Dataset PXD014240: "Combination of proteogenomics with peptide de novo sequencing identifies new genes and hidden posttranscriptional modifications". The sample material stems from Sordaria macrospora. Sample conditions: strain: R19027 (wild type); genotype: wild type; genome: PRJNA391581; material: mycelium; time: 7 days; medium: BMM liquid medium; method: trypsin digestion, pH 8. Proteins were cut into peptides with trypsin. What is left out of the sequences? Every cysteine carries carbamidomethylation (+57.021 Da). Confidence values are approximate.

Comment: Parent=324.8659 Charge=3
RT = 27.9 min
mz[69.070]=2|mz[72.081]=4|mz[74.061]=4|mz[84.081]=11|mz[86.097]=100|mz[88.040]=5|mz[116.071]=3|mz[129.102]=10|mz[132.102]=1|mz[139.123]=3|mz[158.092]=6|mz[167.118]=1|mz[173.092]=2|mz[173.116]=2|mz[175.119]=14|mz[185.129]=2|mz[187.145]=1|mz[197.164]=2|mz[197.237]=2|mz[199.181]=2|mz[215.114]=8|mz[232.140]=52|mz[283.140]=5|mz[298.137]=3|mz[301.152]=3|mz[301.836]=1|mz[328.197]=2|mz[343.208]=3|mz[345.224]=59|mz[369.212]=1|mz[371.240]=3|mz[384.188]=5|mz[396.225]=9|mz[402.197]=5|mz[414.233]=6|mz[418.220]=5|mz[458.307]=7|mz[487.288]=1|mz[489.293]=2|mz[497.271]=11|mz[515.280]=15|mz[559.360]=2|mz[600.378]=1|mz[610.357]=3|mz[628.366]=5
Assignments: 175.119 (y1); 232.140 (y2); 345.224 (y3); 173.116 (y3++); 458.307 (y4); 559.360 (y5); 301.152 (b3); 414.233 (b4); 515.280 (b5); 628.366 (b6); 158.092 (y1-NH3); 215.114 (y2-NH3); 328.197 (y3-NH3); 283.140 (b3-H2O); 396.225 (b4-H2O); 497.271 (b5-H2O); 610.357 (b6-H2O); 88.040 (a1); 487.288 (a5); 74.061 (immonium T); 84.081 (immonium K-NH3); 86.097 (immonium L/I)
Peptide candidates:
  DGKLTLIGR 99%
Mods: none; Calculated mass: 971.5764 Da; Precursor mass error: -0.5 ppm; Cleavages seen: 6 of 8; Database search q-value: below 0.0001; Observed mass: 971.576 Da; Stretches of unproven order: D1-K3